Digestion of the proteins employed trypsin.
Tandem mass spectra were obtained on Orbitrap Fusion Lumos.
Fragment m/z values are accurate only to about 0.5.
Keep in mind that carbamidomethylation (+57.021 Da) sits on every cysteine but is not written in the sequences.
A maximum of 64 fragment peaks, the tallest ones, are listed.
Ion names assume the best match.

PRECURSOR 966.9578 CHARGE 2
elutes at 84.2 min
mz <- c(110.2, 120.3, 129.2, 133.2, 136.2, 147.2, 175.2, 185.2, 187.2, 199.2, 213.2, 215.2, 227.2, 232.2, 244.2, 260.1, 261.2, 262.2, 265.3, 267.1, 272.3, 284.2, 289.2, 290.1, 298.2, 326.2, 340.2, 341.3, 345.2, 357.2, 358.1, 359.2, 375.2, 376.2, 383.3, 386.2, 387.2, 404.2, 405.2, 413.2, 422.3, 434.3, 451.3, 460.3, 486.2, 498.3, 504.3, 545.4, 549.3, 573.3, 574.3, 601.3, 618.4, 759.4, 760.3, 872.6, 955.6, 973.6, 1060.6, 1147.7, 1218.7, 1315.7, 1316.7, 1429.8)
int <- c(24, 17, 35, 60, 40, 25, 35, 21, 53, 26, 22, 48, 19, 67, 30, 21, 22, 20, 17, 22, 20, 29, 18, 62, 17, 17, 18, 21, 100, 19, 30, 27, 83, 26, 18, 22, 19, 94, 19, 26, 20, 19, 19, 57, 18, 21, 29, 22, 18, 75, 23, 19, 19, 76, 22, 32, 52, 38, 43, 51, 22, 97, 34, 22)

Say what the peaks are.
175.2 [y1+] | 232.2 [y2+] | 345.2 [y3+] | 460.3 [y4+] | 573.3 [y5+] | 759.4 [y6+] | 872.6 [y7+] | 973.6 [y8+] | 1060.6 [y9+] | 1147.7 [y10+] | 1218.7 [y11+] | 1315.7 [y12+] | 1429.8 [y13+] | 215.2 [b2+] | 375.2 [b3+] | 504.3 [b4+] | 618.4 [b5+] | 357.2 [b3-H2O+] | 486.2 [b4-H2O+] | 601.3 [b5-NH3+] | 187.2 [a2+] | 376.2 [b3+ M+1] | 574.3 [y5+ M+1] | 760.3 [y6+ M+1] | 1316.7 [y12+ M+1]

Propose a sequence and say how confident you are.
DVCENPASSTLWLDIGR (0.99)

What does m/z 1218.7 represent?
At m/z 1218.7: y11+, corresponding to the last 11 residues (ASSTLWLDIGR), charge 1+.

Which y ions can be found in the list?
y1, y2, y3, y4, y5, y6, y7, y8, y9, y10, y11, y12 and y13.

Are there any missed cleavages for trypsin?
Missed cleavages: none.